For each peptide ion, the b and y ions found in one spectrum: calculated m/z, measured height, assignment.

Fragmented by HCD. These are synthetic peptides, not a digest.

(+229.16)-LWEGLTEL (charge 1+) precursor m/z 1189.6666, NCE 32
* 261.145 -> 30 "y(2)"
* 343.254 -> 999 "b(1)"
* 529.334 -> 589 "b(2)"
* 658.376 -> 889 "b(3)"
* 715.398 -> 719 "b(4)"
* 828.482 -> 699 "b(5)"
* 929.529 -> 470 "b(6)"
* 1058.572 -> 470 "b(7)"

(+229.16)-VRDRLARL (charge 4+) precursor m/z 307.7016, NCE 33
* 132.102 -> 70 "y(1)"
* 243.174 -> 120 "b(2)^2+"
* 252.827 -> 160 "b(4)^3+"
* 288.203 -> 180 "y(2)"
* 300.523 -> 20 "y(7)^3+"
* 300.687 -> 470 "b(3)^2+"
* 314.716 -> 300 "y(5)^2+"
* 329.239 -> 180 "b(1)"
* 359.240 -> 999 "y(3)"
* 366.235 -> 90 "b(7)^3+"
* 372.230 -> 280 "y(6)^2+"
* 378.738 -> 40 "b(4)^2+"
* 450.280 -> 40 "y(7)^2+"
* 470.798 -> 200 "b(6)^2+"
* 472.324 -> 250 "y(4)"
* 600.367 -> 50 "b(3)"

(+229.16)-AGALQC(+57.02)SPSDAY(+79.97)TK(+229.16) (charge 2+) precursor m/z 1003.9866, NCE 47
* 301.207 -> 410 "b(1)"
* 358.229 -> 749 "b(2)"
* 376.276 -> 320 "y(1)"
* 429.266 -> 999 "b(3)"
* 477.323 -> 190 "y(2)"
* 542.350 -> 360 "b(4)"
* 670.409 -> 260 "b(5)"
* 720.353 -> 30 "y(3)"
* 791.390 -> 70 "y(4)"
* 830.439 -> 70 "b(6)"
* 906.417 -> 20 "y(5)"
* 917.471 -> 20 "b(7)"
* 1090.502 -> 20 "y(7)"
* 1216.583 -> 30 "b(10)"

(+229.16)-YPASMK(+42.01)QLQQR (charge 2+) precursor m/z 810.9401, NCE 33
* 175.119 -> 200 "y(1)"
* 303.178 -> 40 "y(2)"
* 393.234 -> 999 "b(1)"
* 431.236 -> 60 "y(3)"
* 475.254 -> 50 "b(6)^2+"
* 490.286 -> 40 "b(2)"
* 544.320 -> 70 "y(4)"
* 561.323 -> 70 "b(3)"
* 614.827 -> 90 "y(10)^2+"
* 648.355 -> 60 "b(4)"
* 672.379 -> 60 "y(5)"
* 779.396 -> 90 "b(5)"
* 842.484 -> 50 "y(6)"
* 949.501 -> 90 "b(6)"
* 973.525 -> 40 "y(7)"
* 1060.557 -> 80 "y(8)"
* 1077.560 -> 90 "b(7)"
* 1131.594 -> 60 "y(9)"
* 1190.644 -> 40 "b(8)"
* 1228.647 -> 729 "y(10)"
* 1318.703 -> 30 "b(9)"